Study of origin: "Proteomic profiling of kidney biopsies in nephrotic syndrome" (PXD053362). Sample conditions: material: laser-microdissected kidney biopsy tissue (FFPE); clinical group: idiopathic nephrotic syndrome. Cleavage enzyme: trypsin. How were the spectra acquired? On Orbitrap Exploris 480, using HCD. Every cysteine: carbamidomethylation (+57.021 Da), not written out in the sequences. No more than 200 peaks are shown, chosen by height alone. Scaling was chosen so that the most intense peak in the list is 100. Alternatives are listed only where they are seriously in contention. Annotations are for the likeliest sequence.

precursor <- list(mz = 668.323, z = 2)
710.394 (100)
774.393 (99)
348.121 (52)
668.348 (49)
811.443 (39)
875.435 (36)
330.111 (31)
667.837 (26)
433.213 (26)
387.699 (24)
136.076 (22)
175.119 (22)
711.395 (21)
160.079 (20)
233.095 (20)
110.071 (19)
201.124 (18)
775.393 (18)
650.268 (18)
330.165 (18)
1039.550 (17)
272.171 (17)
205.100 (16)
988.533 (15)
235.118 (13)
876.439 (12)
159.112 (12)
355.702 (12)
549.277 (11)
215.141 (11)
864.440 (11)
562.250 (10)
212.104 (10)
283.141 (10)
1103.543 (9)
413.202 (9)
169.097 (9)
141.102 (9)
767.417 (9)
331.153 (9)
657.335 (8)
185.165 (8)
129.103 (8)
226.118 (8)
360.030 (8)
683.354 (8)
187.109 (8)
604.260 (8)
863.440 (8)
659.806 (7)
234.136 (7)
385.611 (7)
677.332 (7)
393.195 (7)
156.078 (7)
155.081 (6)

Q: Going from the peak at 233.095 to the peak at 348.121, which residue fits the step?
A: Gap: 115.026 | Match: aspartate (D) | Residue mass: 115.027

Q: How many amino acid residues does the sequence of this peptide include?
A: It has 12 residues.

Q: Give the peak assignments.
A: 175.119 y(1) +R; 393.195 y(3) +AM[+15.9949]; 549.277 y(5) +GV; 677.332 y(6) +Q; 774.393 y(7) +P; 387.699 y(7)^2+; 875.435 y(8) +T; 988.533 y(9) +I; 1103.543 y(10) +D; 233.095 b(2) +MT; 348.121 b(3) +D; 562.250 b(5) +IT; 710.394 y(7)-CH4SO; 355.702 y(7)-CH4SO^2+; 811.443 y(8)-CH4SO; 1039.550 y(10)-CH4SO; 330.111 b(3)-H2O; 205.100 a(2); 659.806 prec-NH3^2+; 226.118 int(PQ); 283.141 int(PQG); 330.165 int(TDI); 711.395 y(7)-CH4SO iso1; 775.393 y(7) iso1; 876.439 y(8) iso1

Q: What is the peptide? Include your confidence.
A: MTDITPQGVAM[+15.9949]R
P(correct): 99%

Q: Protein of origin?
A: Na(+)/H(+) exchange regulatory cofactor NHE-RF3 (PDZK1, Q5T2W1), residues 160 to 171 (shared; other genes: 1).